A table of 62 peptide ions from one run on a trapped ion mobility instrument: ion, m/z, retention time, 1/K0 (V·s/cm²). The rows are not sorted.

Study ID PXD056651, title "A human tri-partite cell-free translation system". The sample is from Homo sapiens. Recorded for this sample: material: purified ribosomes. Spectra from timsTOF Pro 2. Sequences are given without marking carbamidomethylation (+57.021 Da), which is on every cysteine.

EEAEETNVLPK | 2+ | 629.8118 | 36.4 min | 0.926
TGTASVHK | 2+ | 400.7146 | 5.2 min | 0.743
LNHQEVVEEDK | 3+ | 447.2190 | 14.3 min | 0.729
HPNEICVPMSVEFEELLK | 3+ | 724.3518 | 101.4 min | 0.864
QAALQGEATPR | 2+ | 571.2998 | 20.9 min | 0.889
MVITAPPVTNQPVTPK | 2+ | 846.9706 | 66.7 min | 1.053
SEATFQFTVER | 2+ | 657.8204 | 61.6 min | 0.942
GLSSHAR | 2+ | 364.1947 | 6.2 min | 0.734
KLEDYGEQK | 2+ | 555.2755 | 12.7 min | 0.869
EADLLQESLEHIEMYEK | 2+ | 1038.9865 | 96.3 min | 1.236
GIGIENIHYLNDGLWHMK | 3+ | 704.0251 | 83.2 min | 0.970
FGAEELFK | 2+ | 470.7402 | 64.5 min | 0.796
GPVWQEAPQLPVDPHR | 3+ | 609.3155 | 70.5 min | 0.845
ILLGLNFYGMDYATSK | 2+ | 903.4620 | 103.7 min | 1.122
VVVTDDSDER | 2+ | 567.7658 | 17.5 min | 0.870
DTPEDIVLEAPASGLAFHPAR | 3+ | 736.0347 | 90.8 min | 1.005
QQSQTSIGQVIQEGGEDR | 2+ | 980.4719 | 51.7 min | 1.107
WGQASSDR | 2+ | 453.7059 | 11.8 min | 0.764
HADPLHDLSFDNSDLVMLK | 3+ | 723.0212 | 86.8 min | 0.903
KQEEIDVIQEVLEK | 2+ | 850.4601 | 80.1 min | 1.084
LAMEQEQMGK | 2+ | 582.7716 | 28.7 min | 0.884
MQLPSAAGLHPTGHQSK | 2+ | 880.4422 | 39.6 min | 1.096
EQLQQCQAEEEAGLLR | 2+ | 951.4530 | 56.1 min | 1.096
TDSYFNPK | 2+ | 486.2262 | 30.1 min | 0.825
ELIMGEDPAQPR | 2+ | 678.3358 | 51.8 min | 0.967
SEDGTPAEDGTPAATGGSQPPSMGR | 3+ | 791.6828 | 39.1 min | 0.910
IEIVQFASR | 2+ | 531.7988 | 64.8 min | 0.850
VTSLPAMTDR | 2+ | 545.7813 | 43.7 min | 0.862
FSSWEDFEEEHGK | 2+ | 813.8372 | 53.8 min | 1.033
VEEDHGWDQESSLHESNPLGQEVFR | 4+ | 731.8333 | 67.5 min | 0.948
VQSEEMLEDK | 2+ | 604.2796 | 28.3 min | 0.882
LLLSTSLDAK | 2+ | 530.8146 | 62.5 min | 0.876
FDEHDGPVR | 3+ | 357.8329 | 18.3 min | 0.718
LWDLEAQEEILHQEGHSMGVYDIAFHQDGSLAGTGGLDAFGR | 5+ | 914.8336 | 103.5 min | 0.998
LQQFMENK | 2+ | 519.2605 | 31.0 min | 0.834
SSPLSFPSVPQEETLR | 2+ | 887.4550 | 79.7 min | 1.117
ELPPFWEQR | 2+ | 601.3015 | 74.0 min | 0.873
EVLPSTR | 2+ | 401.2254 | 23.2 min | 0.755
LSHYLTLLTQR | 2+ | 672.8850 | 62.9 min | 0.973
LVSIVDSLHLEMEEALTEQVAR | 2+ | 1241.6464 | 104.3 min | 1.403
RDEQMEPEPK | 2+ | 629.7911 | 12.6 min | 0.889
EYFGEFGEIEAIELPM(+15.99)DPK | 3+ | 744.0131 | 102.8 min | 0.972
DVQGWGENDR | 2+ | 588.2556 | 29.2 min | 0.872
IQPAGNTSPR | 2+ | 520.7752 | 13.6 min | 0.844
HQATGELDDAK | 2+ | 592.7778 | 10.5 min | 0.885
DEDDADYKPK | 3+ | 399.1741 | 12.1 min | 0.731
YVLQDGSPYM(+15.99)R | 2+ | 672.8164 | 42.1 min | 0.945
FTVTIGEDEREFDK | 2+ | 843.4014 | 59.9 min | 1.104
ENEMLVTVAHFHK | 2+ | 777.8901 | 55.2 min | 1.078
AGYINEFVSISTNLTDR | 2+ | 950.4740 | 95.9 min | 1.148
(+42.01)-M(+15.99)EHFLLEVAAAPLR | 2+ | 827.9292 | 99.4 min | 1.075
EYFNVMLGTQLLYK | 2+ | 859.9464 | 103.6 min | 1.106
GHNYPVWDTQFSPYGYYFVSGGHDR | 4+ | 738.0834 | 85.1 min | 0.950
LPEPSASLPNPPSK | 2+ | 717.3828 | 56.2 min | 1.007
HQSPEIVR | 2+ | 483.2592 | 14.0 min | 0.833
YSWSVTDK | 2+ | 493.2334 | 41.1 min | 0.792
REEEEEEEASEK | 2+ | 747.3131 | 8.9 min | 0.958
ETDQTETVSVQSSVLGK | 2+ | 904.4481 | 52.9 min | 1.097
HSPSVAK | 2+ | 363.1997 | 5.9 min | 0.757
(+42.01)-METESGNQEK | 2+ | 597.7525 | 19.5 min | 0.892
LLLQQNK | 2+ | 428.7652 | 26.5 min | 0.783
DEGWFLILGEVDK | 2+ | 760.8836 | 104.9 min | 0.998